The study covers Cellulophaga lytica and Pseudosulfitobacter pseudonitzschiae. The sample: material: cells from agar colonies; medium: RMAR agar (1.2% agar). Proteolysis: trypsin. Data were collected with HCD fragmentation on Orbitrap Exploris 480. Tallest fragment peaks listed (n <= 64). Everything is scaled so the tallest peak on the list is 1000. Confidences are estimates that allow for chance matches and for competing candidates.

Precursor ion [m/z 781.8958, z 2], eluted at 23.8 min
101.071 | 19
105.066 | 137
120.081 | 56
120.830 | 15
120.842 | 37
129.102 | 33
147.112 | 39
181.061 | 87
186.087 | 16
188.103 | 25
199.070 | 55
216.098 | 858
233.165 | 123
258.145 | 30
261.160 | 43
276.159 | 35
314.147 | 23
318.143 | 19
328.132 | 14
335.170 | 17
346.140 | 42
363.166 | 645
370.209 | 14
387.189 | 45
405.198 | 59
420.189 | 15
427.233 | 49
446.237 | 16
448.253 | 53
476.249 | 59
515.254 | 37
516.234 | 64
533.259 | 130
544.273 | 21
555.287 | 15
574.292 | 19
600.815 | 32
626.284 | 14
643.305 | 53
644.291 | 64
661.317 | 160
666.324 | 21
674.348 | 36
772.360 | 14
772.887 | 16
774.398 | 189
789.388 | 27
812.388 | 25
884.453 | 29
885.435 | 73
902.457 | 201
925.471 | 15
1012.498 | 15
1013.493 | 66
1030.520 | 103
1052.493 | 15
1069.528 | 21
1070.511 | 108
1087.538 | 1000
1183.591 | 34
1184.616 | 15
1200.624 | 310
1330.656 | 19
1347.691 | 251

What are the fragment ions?
147.112: y1
405.198: y3
533.259: y4
661.317: y5
774.398: y6
1087.538: y9
544.273: y9(2+)
1200.624: y10
600.815: y10(2+)
1347.691: y11
674.348: y11(2+)
216.098: b2
363.166: b3
476.249: b4
789.388: b7
129.102: y1-H2O
258.145: y2-H2O
387.189: y3-H2O
516.234: y4-NH3
643.305: y5-H2O
1012.498: y8-H2O
1069.528: y9-H2O
1070.511: y9-NH3
1183.591: y10-NH3
1330.656: y11-NH3
199.070: b2-NH3
346.140: b3-NH3
772.360: b7-NH3
188.103: a2
335.170: a3
448.253: a4
772.887: p-H2O(2+)
186.087: int(GQ)
233.165: int(FI-CO)
261.160: int(FI)
314.147: int(GQQ)
370.209: int(QQL)
427.233: int(IGQQ)
446.237: int(QFIG)
101.071: imm(Q)
120.081: imm(F)

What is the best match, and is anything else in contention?
SQFIGQQLQQEEK
Probability: 0.99

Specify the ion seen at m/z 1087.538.
m/z 1087.538 represents y9, namely the last 9 residues (GQQLQQEEK), charge 1+.

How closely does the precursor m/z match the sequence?
Taking 781.8941 as the calculated m/z, the error equals +2.2 ppm.